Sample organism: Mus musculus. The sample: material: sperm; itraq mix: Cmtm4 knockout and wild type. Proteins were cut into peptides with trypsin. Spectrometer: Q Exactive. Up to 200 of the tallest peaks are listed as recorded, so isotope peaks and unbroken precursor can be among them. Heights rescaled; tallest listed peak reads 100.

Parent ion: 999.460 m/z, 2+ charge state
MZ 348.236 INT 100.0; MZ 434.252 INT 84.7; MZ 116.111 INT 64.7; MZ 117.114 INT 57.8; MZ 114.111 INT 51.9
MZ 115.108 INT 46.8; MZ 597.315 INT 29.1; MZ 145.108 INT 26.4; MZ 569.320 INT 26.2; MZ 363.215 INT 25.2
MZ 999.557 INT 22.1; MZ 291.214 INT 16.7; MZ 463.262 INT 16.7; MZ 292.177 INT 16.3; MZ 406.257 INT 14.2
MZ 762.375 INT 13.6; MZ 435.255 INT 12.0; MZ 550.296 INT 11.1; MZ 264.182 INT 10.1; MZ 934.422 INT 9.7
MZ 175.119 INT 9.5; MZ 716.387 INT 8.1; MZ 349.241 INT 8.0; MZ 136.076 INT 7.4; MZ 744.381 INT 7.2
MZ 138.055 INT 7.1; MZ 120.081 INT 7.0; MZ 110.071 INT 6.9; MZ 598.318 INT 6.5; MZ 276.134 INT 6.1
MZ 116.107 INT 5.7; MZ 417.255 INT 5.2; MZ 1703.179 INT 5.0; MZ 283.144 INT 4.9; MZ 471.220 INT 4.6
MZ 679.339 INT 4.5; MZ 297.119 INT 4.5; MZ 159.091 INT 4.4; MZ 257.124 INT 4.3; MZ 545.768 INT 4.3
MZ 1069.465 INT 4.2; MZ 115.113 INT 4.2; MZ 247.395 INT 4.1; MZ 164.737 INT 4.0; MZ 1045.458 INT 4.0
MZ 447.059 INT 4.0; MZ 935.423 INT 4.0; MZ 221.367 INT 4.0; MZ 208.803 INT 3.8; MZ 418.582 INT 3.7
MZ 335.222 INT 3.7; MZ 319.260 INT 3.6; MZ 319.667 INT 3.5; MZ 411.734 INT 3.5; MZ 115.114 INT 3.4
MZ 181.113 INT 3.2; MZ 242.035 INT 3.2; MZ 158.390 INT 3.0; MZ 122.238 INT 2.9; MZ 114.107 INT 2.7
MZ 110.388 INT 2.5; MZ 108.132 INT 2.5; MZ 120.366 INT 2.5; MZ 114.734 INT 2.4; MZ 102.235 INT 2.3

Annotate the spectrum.
291.214 y1 +K(+144.10), 348.236 y2 +G, 463.262 y3 +N(+0.98), 550.296 y4 +S, 679.339 y5 +E, 292.177 b1 +(+144.10)-F, 363.215 b2 +A, 434.252 b3 +A, 597.315 b4 +Y, 744.381 b5 +F, 762.375 y6-CH4SO, 934.422 y8-CH4SO, 264.182 a1, 335.222 a2, 406.257 a3, 569.320 a4, 716.387 a5, 257.124 int QQ, 276.134 int FQ, 120.081 imm F, 136.076 imm Y, 145.108 intact tag, 114.107 reporter ion, 114.111 reporter ion, 115.108 reporter ion, 115.113 reporter ion, 115.114 reporter ion, 116.107 reporter ion, 116.111 reporter ion, 117.114 reporter ion, 349.241 y2 iso1, 435.255 b3 iso1, 598.318 b4 iso1, 935.423 y8-CH4SO iso1

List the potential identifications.
(+144.10)-FAAYFQQGDM(+15.99)ESN(+0.98)GK(+144.10)
Match probability: 0.99
Other contenders: nothing close